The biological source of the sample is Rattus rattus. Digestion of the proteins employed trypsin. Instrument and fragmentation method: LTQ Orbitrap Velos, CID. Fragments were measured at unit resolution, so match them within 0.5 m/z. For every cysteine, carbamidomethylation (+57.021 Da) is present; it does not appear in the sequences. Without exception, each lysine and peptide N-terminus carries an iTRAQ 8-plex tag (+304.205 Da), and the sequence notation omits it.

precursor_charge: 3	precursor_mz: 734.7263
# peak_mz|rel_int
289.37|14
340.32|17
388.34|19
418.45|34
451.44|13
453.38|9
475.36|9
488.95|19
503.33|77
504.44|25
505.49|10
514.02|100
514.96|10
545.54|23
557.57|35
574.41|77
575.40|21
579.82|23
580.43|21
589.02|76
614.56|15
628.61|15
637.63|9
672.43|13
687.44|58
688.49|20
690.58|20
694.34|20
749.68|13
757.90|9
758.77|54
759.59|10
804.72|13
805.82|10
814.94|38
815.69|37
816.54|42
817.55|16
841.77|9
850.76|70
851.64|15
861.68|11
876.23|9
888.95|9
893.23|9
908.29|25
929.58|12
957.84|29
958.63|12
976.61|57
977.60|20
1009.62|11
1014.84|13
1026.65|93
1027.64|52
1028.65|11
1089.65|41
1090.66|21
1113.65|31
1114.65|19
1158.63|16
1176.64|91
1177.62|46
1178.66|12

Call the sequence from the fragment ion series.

Charge 3+ and m/z 734.7263 put the neutral mass of the precursor at 2201.157 Da.

Series: y; read from: C-terminus; start: water plus a proton (19.018):
y2 289.37: +270.35 = tentatively N + R, order unknown
y3 388.34: +98.97 = V
y4 503.33: +114.99 = D
y5 574.41: +71.08 = A
y6 687.44: +113.03 = L/I
y7 816.54: +129.10 = E
y8 929.58: +113.04 = L/I
y9 1026.65: +97.07 = P
y10 1113.65: +87.00 = S
Remaining mass between the last y ion and MH+: 1088.51 = an unassigned stretch

Reading the b ions from the N-terminus, with a proton (1.007) as the start:
b1 418.45: +417.44 = L/I with the terminal +304.21
b2 475.36: +56.91 = G
b4 690.58: +215.22 = tentatively N + T, or Q + S, order unknown
b? 861.68: +171.10 = tentatively G + N, order unknown
b? 976.61: +114.93 = D
b? 1089.65: +113.04 = L/I
b? 1176.64: +86.99 = S

Together the steps give LG[215.22 Da][171.10 Da]DLSPLELADV[270.35 Da], with each open stretch written as its mass. Read L as L or I.

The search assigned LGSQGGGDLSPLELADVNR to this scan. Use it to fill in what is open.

215.22 = SQ (calculated 215.091)
171.10 = GGG (calculated 171.064)
270.35 = NR (calculated 270.144)
Its calculated mass is 2201.159 Da, and the precursor gives 2201.157.

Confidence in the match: 0.99
Peak identities: 289.37: y2, 388.34: y3, 418.45: b1, 475.36: b2, 503.33: y4, 504.44: y4 M+1, 514.02: y9++, 545.54: b9++, 557.57: y10++, 574.41: y5, 575.40: y5 M+1, 589.02: b10++, 628.61: b11-H2O++, 637.63: b11++, 672.43: b4-H2O, 687.44: y6, 688.49: y6 M+1, 690.58: b4, 749.68: b13-H2O++, 758.77: b13++, 814.94: b14++, 816.54: y7, 817.55: y7 M+1, 841.77: b15-H2O++, 850.76: b15++, 861.68: b7, 893.23: y18++, 908.29: b16++, 929.58: y8, 957.84: b17++, 976.61: b8, 977.60: b8 M+1, 1009.62: y9-NH3, 1014.84: b18++, 1026.65: y9, 1027.64: y9 M+1, 1089.65: b9, 1090.66: b9 M+1, 1113.65: y10, 1114.65: y10 M+1, 1158.63: b10-H2O, 1176.64: b10, 1177.62: b10 M+1